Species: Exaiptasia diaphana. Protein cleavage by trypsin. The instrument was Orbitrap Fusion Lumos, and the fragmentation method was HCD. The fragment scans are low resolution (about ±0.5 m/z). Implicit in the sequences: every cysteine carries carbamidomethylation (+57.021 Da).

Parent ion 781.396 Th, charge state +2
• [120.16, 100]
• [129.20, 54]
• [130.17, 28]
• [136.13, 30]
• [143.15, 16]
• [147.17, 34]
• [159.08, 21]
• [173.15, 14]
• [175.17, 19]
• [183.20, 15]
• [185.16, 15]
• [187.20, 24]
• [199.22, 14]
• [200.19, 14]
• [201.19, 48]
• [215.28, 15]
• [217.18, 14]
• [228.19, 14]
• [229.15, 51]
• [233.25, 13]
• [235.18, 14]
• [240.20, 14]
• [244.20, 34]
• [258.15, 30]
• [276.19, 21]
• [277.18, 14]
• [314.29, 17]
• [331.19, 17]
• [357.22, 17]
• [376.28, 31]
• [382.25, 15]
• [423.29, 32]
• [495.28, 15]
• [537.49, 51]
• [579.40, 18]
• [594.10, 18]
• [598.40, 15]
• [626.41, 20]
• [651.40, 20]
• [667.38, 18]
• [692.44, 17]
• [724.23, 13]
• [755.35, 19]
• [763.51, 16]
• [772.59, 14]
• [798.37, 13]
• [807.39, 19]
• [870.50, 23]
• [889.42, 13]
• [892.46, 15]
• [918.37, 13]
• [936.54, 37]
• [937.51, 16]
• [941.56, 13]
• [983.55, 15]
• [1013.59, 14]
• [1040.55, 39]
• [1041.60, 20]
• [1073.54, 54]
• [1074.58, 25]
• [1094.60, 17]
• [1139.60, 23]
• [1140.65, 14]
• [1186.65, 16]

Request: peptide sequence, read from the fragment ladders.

The 2+ precursor ion, m/z 781.396, has neutral mass 1560.777 Da.

y ions: C-terminus first, starting mass water plus a proton (19.018):
y1 147.17: +128.15 = K/Q
y2 276.19: +129.02 = E
y3 423.29: +147.10 = F
y(n) 579.40: +156.11 = possibly R, or G + V (order not shown)
y(n) 692.44: +113.04 = L/I
y(n) 807.39: +114.95 = D
y(n) 936.54: +129.15 = E
y(n) 1073.54: +137.00 = H
y(n) 1186.65: +113.11 = L/I
Subtracting the last y ion from MH+: 375.13 = a gap, not read here

b series | from N-terminus | start H+ (1.007):
b2 229.15: +228.14 = possibly D + L/I, or E + V, or M + P, or N + N (order not shown)
b3 376.28: +147.13 = F
b5 626.41: +250.13 = possibly H + L/I, or S + Y (order not shown)
b6 755.35: +128.94 = E
b7 870.50: +115.15 = D
b8 983.55: +113.05 = L/I
b9 1040.55: +57.00 = G
b10 1139.60: +99.05 = V
Remaining mass between the last b ion and MH+ - H2O: 404.17 = a gap, not read here

Putting the steps together: (228.14 Da)FLHEDLGVFE(K/Q). This is not a full sequence. Each L may be isoleucine.

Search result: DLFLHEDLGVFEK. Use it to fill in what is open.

228.14 Da is DL, whose residues add up to 228.111.
The whole peptide comes to 1560.782 Da, against 1560.777 measured.

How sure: 0.99
Explained peaks: F immonium 120.16, y1-H2O 129.20, y1 147.17, a2 201.19, b2 229.15, y2-H2O 258.15, y2 276.19, b3 376.28, y3 423.29, y9^2+ 537.49, y5 579.40, y10^2+ 594.10, a5 598.40, b5 626.41, y11^2+ 667.38, y6 692.44, y12^2+ 724.23, b6 755.35, prec-H2O^2+ 772.59, y7 807.39, b7 870.50, y8 936.54, y8 M+1 937.51, b8 983.55, b9 1040.55, b9 M+1 1041.60, y9 1073.54, y9 M+1 1074.58, b10 1139.60, b10 M+1 1140.65, y10 1186.65